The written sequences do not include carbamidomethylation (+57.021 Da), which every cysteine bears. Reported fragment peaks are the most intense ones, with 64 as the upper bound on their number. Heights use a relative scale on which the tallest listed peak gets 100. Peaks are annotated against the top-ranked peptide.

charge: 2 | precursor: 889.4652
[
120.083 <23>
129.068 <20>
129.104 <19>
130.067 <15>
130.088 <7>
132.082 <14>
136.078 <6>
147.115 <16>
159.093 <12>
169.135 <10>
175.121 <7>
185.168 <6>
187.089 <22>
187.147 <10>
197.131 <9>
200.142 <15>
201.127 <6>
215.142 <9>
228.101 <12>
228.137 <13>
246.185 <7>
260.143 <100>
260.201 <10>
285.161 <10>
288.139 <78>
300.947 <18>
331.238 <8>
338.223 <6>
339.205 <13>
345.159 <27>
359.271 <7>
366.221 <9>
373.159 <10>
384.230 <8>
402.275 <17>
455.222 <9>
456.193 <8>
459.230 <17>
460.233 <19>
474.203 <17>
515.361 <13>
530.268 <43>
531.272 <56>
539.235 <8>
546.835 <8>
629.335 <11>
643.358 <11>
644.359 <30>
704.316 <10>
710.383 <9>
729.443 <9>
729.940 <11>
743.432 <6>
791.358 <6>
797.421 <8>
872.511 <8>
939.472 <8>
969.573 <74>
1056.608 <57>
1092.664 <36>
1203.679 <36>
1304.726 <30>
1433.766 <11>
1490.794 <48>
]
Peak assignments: 147.115 y1 +K, 260.201 y2 +I, 331.238 y3 +A, 402.275 y4 +A, 515.361 y5 +I, 872.511 y8 +EEV, 969.573 y9 +P, 1056.608 y10 +S, 1203.679 y11 +F, 1304.726 y12 +T, 1433.766 y13 +E, 1490.794 y14 +G, 288.139 b2 +TW, 345.159 b3 +G, 474.203 b4 +E, 129.104 y1-H2O, 130.088 y1-NH3, 644.359 y12-NH3++, 456.193 b4-H2O, 704.316 b6-H2O, 260.143 a2, 455.222 int PEEV, 120.083 immonium F, 159.093 immonium W
Putative peptide: TWGETFSPEEVIAAIK
Certainty: confident
Molecular formula: C82H124N18O26 | Monoisotopic mass: 1776.8934 Da | Precursor mass error: +12.6 ppm | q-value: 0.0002 | Protein match: Alanine--glyoxylate aminotransferase family protein (RAK27_04655, A0AAW9JQS2) | Organism: Carnobacterium maltaromaticum | Observed mass: 1776.916 Da | Residues the ladder does not order: T1-W2, E9-V11

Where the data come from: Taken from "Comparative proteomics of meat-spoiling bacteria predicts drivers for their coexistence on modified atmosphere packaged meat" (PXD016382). The sample: material: bacterial cells; medium: meat simulation medium; time: exponential growth phase. Proteins were digested with trypsin. Which instrument and fragmentation? Q Exactive HF-X and HCD.